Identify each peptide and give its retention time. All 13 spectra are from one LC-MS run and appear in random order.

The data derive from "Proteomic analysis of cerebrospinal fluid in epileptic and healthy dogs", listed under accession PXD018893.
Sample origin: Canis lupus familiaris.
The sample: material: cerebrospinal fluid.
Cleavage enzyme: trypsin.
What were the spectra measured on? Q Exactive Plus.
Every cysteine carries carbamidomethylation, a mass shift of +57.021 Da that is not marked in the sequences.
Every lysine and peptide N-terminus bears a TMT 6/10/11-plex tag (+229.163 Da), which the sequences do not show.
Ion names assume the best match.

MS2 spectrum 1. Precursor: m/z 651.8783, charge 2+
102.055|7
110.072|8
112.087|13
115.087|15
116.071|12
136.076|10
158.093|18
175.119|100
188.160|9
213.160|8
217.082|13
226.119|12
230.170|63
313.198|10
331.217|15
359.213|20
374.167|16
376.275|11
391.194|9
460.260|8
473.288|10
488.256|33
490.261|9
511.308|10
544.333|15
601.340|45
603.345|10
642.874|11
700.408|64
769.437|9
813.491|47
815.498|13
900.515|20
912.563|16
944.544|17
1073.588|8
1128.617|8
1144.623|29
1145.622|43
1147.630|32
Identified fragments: 175.12 y1, 700.41 b4, 230.17 cleaved tag, 813.49 b5, 601.34 b3, 488.26 b2, 359.21 b1, 158.09 y1-NH3, 944.54 y8, 912.56 b6, 374.17 y3-NH3, 331.22 a1, 815.50 y7, 217.08 internal SE, 112.09 imm. R-NH3, 642.87 precursor-H2O 2+, 603.35 y5, 391.19 y3, 490.26 y4, 213.16 internal LV, 460.26 a2, 102.06 imm. E
Sequences that fit:
  EELVLVSER 0.99
Elution time: 78.3 minutes

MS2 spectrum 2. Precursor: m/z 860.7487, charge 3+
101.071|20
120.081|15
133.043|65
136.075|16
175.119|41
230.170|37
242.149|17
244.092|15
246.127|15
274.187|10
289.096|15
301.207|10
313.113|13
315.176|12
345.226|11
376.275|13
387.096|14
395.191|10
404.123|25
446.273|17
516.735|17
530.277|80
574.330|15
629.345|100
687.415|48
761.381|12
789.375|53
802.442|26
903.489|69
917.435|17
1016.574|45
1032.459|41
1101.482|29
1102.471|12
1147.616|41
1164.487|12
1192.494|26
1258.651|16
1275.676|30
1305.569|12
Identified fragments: 629.35 b5, 530.28 b4, 903.49 y8, 133.04 imm. C(cam), 789.38 b6, 687.42 y6, 1016.57 y9, 175.12 y1, 1032.46 b8, 1147.62 y10, 230.17 cleaved tag, 1275.68 y11, 1192.49 b9, 802.44 y7, 404.12 internal CQD, 101.07 imm. Q, 917.44 b7, 446.27 y4, 242.15 internal IQ, 1258.65 y11-NH3, 289.10 internal CQ, 244.09 internal QD, 574.33 y5, 761.38 a6, 1305.57 b10, 345.23 y3, 274.19 y2, 301.21 b1
Sequences that fit:
  AGGDVCQDCIQMITDIQTAVR 0.99
Elution time: 103.8 minutes

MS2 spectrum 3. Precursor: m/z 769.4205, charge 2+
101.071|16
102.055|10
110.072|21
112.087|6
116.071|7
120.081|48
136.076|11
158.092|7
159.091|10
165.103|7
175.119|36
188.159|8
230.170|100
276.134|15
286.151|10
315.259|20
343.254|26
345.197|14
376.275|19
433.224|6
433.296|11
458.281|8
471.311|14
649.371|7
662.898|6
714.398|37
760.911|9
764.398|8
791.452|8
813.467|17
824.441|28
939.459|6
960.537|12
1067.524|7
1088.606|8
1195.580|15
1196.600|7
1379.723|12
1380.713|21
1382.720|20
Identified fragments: 230.17 cleaved tag, 120.08 imm. F, 714.40 b4, 175.12 y1, 824.44 y6, 343.25 b1, 315.26 a1, 813.47 b5, 101.07 imm. Q, 276.13 internal FQ, 1195.58 y9, 471.31 b2, 960.54 b6, 286.15 y2-NH3, 760.91 precursor-NH3 2+, 158.09 y1-NH3, 1067.52 y8, 939.46 y7, 433.22 y3-NH3, 112.09 imm. R-NH3
Sequences that fit:
  LQQDVFQFQR 0.99
Elution time: 88.4 minutes

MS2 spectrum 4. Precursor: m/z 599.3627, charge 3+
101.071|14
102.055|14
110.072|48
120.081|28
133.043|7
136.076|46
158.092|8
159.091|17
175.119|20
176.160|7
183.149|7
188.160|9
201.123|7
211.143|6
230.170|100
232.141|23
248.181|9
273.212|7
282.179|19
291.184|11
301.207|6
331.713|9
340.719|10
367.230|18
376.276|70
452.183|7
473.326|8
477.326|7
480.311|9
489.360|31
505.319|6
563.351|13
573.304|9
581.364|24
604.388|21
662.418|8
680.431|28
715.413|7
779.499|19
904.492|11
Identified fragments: 230.17 cleaved tag, 376.28 y1, 110.07 imm. H, 489.36 y2, 680.43 b4, 581.36 b3, 604.39 y3, 779.50 b5, 282.18 b3-H2O 2+, 367.23 b1, 101.07 imm. Q, 563.35 b3-H2O, 291.18 b3 2+, 904.49 y6, 340.72 b4 2+, 331.71 b4-H2O 2+, 480.31 b2, 662.42 b4-H2O, 201.12 internal TV
Sequences that fit:
  HLTVVLGDQDLK 0.99
Elution time: 80.2 minutes

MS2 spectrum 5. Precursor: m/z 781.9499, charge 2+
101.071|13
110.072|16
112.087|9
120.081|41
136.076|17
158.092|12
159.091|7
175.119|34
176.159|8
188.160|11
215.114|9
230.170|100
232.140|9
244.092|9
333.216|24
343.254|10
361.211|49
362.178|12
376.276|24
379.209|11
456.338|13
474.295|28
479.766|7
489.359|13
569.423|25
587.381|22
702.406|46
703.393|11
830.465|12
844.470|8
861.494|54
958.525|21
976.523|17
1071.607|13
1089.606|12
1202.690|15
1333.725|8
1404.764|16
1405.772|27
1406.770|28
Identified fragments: 230.17 cleaved tag, 861.49 y7, 361.21 b1, 702.41 b4, 120.08 imm. F, 175.12 y1, 474.30 b2, 333.22 a1, 587.38 b3, 958.53 b6, 976.52 y8, 1202.69 y10, 101.07 imm. Q, 1071.61 b7, 1089.61 y9, 830.47 b5, 158.09 y1-NH3, 362.18 y3-NH3, 379.21 y3, 232.14 y2, 215.11 y2-NH3, 244.09 internal DQ, 112.09 imm. R-NH3, 844.47 y7-NH3
Sequences that fit:
  MLLDQQLLFGR 0.99
Elution time: 108.2 minutes

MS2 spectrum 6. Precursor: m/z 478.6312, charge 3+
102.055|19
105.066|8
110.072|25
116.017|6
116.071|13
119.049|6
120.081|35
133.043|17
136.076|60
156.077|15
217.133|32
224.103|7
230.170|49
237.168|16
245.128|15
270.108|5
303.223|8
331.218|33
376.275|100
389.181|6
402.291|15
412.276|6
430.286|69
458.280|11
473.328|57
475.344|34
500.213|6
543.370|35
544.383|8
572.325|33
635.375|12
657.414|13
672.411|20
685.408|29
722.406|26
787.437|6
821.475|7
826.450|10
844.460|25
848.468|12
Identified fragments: 376.28 y1, 430.29 a2, 136.08 imm. Y, 473.33 y2, 230.17 cleaved tag, 572.33 b3, 685.41 b4, 237.17 y2 2+, 657.41 a4, 848.47 b5, 458.28 b2
Sequences that fit:
  IDNLYLPK 0.99
Elution time: 91.6 minutes

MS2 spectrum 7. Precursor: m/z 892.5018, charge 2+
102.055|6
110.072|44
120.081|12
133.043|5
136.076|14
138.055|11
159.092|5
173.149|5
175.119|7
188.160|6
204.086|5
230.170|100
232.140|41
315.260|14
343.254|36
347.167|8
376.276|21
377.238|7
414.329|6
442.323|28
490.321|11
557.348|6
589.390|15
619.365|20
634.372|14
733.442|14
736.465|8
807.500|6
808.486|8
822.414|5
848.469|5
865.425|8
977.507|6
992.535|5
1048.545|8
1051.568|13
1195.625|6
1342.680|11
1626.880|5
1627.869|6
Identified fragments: 230.17 cleaved tag, 343.25 b1, 442.32 b2, 376.28 y1, 589.39 b3, 634.37 y4, 733.44 y5, 315.26 a1, 1051.57 b7, 120.08 imm. F, 1342.68 y10, 490.32 y2, 1048.55 y8, 736.47 b4, 977.51 y7, 807.50 b5, 102.06 imm. E, 1195.63 y9, 414.33 a2, 848.47 y6
Sequences that fit:
  LVFFAEDVGSNK 0.99
Elution time: 102.4 minutes

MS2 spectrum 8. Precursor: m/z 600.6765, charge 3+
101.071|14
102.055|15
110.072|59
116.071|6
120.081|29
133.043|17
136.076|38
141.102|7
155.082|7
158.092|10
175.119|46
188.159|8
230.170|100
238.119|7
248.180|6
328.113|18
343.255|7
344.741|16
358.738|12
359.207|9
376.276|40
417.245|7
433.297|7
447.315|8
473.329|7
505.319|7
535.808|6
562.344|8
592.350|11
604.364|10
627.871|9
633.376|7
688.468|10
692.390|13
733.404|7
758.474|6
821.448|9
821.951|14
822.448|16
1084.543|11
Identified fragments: 230.17 cleaved tag, 175.12 y1, 133.04 imm. C(cam), 102.06 imm. E, 692.39 b8 2+, 358.74 b2 2+, 592.35 b6 2+, 1084.54 y9, 688.47 a2, 158.09 y1-NH3, 627.87 b7 2+, 359.21 b1, 417.25 y3, 535.81 b5 2+
Sequences that fit:
  EKPPCLAELER 0.99
Elution time: 74.3 minutes

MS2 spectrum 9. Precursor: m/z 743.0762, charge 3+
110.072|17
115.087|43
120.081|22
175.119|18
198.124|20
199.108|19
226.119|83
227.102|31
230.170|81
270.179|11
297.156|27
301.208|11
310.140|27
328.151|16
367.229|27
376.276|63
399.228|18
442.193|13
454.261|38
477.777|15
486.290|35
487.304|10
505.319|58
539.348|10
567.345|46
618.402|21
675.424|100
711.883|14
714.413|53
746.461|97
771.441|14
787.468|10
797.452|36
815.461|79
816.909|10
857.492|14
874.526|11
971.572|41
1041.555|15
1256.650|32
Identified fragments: 675.42 y4, 746.46 y5, 226.12 internal PQ, 230.17 cleaved tag, 815.46 b5, 376.28 y1, 505.32 y2, 714.41 b4, 567.35 b3, 971.57 y7, 454.26 b2, 797.45 b5-H2O, 486.29 y7 2+, 1256.65 b9, 227.10 internal PE, 297.16 internal PQA, 310.14 internal TPE-H2O, 367.23 b1, 120.08 imm. F, 618.40 y3, 198.12 internal PQ-CO, 199.11 internal TP, 399.23 b5-H2O 2+, 110.07 imm. H, 328.15 internal TPE, 1041.56 b7, 477.78 y7-NH3 2+, 857.49 y6-NH3, 442.19 internal PETN, 874.53 y6, 487.30 y2-H2O, 539.35 a3, 787.47 a5
Sequences that fit:
  HSIFTPETNPQAGLEK 0.99
Elution time: 75.8 minutes

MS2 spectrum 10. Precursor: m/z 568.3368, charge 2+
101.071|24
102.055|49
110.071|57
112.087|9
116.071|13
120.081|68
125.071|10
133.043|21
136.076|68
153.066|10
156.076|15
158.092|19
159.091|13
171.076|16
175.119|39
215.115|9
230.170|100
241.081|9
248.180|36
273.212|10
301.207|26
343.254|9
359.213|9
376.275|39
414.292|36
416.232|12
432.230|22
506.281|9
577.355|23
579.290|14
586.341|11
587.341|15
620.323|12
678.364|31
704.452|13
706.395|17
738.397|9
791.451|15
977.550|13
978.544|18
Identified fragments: 230.17 cleaved tag, 120.08 imm. F, 175.12 y1, 678.36 b4, 432.23 b2, 158.09 y1-NH3, 791.45 b5, 579.29 b3, 704.45 y6, 215.12 y2-NH3, 112.09 imm. R-NH3
Sequences that fit:
  SDFVILGR 0.99
Elution time: 85.8 minutes

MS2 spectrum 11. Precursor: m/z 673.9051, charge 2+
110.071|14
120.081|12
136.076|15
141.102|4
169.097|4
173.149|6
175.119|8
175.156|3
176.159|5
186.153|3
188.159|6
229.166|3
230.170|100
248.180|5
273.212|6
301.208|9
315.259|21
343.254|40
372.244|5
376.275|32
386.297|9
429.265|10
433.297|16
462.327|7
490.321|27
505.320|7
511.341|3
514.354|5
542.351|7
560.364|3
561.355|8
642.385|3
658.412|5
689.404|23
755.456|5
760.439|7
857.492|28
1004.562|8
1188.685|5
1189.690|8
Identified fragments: 230.17 cleaved tag, 343.25 b1, 376.28 y1, 857.49 y6, 490.32 b2, 689.40 y4, 315.26 a1, 120.08 imm. F, 1004.56 y7, 505.32 y2, 462.33 a2, 760.44 y5, 658.41 b4, 141.10 internal PA-CO, 169.10 internal PA
Sequences that fit:
  LFPAPSEK 0.99
Elution time: 81.0 minutes

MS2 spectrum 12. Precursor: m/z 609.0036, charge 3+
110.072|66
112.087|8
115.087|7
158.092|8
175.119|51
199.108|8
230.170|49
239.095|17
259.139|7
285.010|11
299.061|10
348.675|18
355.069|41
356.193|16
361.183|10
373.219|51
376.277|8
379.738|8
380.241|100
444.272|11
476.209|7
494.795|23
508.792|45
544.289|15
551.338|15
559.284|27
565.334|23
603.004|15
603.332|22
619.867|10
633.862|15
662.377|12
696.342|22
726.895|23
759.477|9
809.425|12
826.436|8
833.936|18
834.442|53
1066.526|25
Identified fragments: 380.24 b3 2+, 110.07 imm. H, 175.12 y1, 373.22 y3, 230.17 cleaved tag, 508.79 b5 2+, 559.28 y5, 1066.53 y9, 565.33 b6 2+, 726.90 b9 2+, 696.34 y6, 603.33 precursor-NH3 3+, 348.68 y6 2+, 356.19 y3-NH3, 603.00 precursor-H2O 3+, 633.86 b7 2+, 662.38 b8 2+, 809.43 y7, 444.27 b4 2+, 759.48 b3, 158.09 y1-NH3, 112.09 imm. R-NH3, 199.11 internal PT, 259.14 y2-NH3
Sequences that fit:
  KGDQELHGEPTR 0.99
Elution time: 45.1 minutes

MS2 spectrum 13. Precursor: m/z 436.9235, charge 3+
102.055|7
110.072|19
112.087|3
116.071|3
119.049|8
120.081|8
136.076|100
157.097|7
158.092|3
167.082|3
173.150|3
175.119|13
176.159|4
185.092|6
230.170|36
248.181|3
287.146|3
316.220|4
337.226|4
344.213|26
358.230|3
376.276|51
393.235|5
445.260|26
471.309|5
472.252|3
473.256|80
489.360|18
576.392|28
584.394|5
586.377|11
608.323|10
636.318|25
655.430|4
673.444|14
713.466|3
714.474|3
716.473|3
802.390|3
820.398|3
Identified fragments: 136.08 imm. Y, 473.26 b2, 376.28 y1, 230.17 cleaved tag, 576.39 y3, 344.21 b1, 445.26 a2, 636.32 b3, 489.36 y2, 673.44 y4, 608.32 a3, 102.06 imm. E, 157.10 internal PS-CO, 185.09 internal PS, 316.22 a1, 655.43 y4-H2O, 337.23 y4 2+, 802.39 b5-H2O, 167.08 internal PS-H2O, 820.40 b5
Sequences that fit:
  NEYPSIK 0.99
Elution time: 66.9 minutes